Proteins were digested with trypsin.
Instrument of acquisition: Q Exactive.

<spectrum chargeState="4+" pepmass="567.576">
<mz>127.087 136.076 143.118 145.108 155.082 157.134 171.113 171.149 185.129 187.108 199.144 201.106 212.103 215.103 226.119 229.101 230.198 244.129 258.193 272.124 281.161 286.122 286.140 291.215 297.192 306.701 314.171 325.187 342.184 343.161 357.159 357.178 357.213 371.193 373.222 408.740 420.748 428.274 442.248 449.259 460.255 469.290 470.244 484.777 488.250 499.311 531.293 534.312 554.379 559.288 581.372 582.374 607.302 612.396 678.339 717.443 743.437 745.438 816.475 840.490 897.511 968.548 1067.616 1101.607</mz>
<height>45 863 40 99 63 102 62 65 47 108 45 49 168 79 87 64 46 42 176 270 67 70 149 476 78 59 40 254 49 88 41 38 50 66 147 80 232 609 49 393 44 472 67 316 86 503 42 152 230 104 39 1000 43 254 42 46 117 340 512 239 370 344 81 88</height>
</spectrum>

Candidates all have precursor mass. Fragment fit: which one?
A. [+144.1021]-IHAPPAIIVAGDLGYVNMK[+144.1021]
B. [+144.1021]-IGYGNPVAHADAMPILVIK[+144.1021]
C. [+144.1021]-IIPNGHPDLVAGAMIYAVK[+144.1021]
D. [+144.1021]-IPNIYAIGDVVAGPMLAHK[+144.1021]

Answer: D

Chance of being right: 99%
Fragment assignments: y1 291.22, y2 428.27, y3 499.31, y4 612.40, y4^2 306.70, y5 743.44, y6 840.49, y6^2 420.75, y7 897.51, y7^2 449.26, y8 968.55, y8^2 484.78, y9 1067.62, y9^2 534.31, b1 258.19, b3 469.29, b4 582.37, b5 745.44, b6 816.48, b9 1101.61, a1 230.20, a4 554.38, a5 717.44, int GP-CO 127.09, int IG-CO 143.12, int GP 155.08, int AI-CO 157.13, int IG 171.11, int VV-CO 171.15, int AI 185.13, int DV-CO 187.11, int VV 199.14, int PM-CO 201.11, int PN 212.10, int DV 215.10, int AGP 226.12, int PM 229.10, int GDV 272.12, int GPM 286.12, int IGD 286.14, int DVV 314.17, int PNI 325.19, int PML 342.18, int AGPM 357.16, int AIGD 357.18, int GDVV 371.19, int PNIY 488.25, int PNIYA 559.29, imm Y 136.08, whole tag 145.11